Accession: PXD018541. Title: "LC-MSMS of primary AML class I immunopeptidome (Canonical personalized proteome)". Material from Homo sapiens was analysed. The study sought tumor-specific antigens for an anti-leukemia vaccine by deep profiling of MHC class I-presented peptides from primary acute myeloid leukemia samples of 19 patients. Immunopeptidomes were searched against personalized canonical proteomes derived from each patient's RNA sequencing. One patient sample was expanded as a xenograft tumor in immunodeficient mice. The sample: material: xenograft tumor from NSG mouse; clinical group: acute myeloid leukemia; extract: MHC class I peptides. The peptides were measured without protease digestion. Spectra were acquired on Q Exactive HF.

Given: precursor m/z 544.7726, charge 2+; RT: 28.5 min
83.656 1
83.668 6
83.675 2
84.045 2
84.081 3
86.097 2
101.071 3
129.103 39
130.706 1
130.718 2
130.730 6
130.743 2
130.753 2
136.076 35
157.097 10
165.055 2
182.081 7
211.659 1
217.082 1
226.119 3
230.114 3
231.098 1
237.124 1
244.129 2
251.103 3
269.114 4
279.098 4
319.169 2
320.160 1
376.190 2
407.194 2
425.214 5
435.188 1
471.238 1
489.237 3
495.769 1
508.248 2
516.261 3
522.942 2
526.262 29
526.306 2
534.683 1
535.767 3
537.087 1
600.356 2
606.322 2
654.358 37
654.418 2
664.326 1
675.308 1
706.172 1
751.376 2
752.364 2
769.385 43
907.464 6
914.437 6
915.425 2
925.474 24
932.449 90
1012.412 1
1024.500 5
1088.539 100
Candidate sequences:
1. GVYDKTSRY - strong, 95%
PTMs: none
Molecular formula: C48H73N13O16
Theoretical neutral mass: 1087.5298 Da
Precursor mass error: +0.8 ppm
Intensity explained: 82%
Backbone bonds with an ion: 7 of 8
Neutral mass: 1087.531 Da
Residues the ladder does not order: S7-R8
Fragment matches:
| m/z | ion |
|---|---|
| 182.081 | y(1) |
| 425.214 | y(3) |
| 526.262 | y(4) |
| 654.358 | y(5) |
| 769.385 | y(6) |
| 932.449 | y(7) |
| 516.261 | y(8)^2+ |
| 157.097 | b(2) |
| 320.160 | b(3) |
| 435.188 | b(4) |
| 664.326 | b(6) |
| 907.464 | b(8) |
| 508.248 | y(4)-18 |
| 319.169 | y(5)-17^2+ |
| 752.364 | y(6)-17 |
| 914.437 | y(7)-18 |
| 915.425 | y(7)-17 |
| 129.103 | a(2) |
| 407.194 | a(4) |
| 535.767 | prec-18^2+ |
| 1088.539 | prec |
| 244.129 | DK internal |
| 251.103 | YD-28 internal |
| 279.098 | YD internal |
| 84.081 | K-17 immonium |
| 136.076 | Y immonium |